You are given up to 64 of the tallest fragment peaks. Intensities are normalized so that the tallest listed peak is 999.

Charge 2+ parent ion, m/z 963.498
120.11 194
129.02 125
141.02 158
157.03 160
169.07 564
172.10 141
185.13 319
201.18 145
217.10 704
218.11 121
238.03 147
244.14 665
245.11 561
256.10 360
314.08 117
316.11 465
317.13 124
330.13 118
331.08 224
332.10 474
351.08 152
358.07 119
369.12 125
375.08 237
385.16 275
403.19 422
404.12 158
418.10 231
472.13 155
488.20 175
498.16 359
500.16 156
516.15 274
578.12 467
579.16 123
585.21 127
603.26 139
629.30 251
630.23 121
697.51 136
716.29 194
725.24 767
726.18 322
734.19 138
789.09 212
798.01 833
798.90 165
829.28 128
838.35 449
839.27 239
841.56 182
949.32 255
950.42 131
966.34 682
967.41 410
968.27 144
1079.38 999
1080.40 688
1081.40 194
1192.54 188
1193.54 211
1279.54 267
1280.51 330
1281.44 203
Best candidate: MLSPAFSILQLFC[Carbamidomethyl]SSPK, near certain, 99%
Theoretical neutral mass: 1924.9791 Da
Bonds covered: 13 of 16
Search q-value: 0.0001
Precursor neutral mass: 1924.981 Da
Labelled peaks: y2 244.14 | y3 331.08 | y4 418.10 | y5 578.12 | y6 725.24 | y7 838.35 | y8 966.34 | y9 1079.38 | y10 1192.54 | y11 1279.54 | y14 2+ 798.01 | y15 2+ 841.56 | b3 332.10 | b5 500.16 | b7 734.19 | y1-H2O 129.02 | y8-NH3 949.32 | b6-H2O 629.30 | b7-H2O 716.29 | b8-H2O 829.28 | a2 217.10 | a5 472.13 | b3-H2O or y3-NH3 314.08 | immonium F 120.11 | y5 13C 579.16 | b6-H2O 13C 630.23 | y6 13C 726.18 | y7 13C 839.27 | y8-NH3 13C 950.42 | y8 13C 967.41 | y9 13C 1080.40

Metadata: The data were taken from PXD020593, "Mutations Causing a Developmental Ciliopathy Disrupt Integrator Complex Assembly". Species listed for the study: Drosophila melanogaster and Homo sapiens. The sample: strain: S2. The digest was prepared with trypsin. Measured on Orbitrap Fusion. Fragments were measured at unit resolution, so match them within 0.5 m/z.